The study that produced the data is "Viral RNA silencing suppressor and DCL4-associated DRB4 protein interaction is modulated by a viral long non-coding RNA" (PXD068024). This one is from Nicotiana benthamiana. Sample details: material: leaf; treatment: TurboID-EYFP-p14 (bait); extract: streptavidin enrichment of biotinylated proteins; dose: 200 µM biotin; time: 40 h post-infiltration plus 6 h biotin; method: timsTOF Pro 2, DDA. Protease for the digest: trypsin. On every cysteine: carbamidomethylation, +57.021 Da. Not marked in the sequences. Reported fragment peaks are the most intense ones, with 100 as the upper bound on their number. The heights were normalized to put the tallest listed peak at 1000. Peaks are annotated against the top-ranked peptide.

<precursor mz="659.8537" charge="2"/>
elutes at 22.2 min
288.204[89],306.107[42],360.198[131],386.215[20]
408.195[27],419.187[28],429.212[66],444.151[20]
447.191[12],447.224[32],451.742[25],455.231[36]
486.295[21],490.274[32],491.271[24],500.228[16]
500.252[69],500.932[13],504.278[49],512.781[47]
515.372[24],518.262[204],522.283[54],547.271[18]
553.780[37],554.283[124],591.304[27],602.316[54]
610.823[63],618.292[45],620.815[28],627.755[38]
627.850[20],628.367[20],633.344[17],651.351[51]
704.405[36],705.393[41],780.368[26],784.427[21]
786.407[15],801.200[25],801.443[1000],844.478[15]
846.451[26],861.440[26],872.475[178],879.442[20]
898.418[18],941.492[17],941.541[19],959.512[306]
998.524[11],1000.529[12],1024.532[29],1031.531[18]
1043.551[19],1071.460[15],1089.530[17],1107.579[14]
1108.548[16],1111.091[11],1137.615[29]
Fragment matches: [(288.20, "y2+"), (504.28, "y4+"), (591.30, "y5+"), (704.41, "y6+"), (801.44, "y7+"), (872.48, "y8+"), (959.51, "y9+"), (553.78, "y10++"), (360.20, "b3+"), (447.22, "b4+"), (518.26, "b5+"), (784.43, "y7-NH3+"), (941.49, "y9-H2O+"), (1089.53, "y10-NH3+"), (429.21, "b4-H2O+"), (500.25, "b5-H2O+"), (627.85, "precursor-CH4SO++"), (651.35, "precursor-NH3++")]
Sequences that fit:
1. VLM[Oxidation]SAPLSSELR	0.99
Elemental formula: C56H99N15O19S
Intensity explained: 65%
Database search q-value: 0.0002
Protein: 60S ribosomal protein L26-1-like (LOC104247637, A0A1U7YD17)
Location: 28-39
Precursor neutral mass: 1317.693 Da
Order not fixed by the main ion series: V1-L2, S9-E10, L11-R12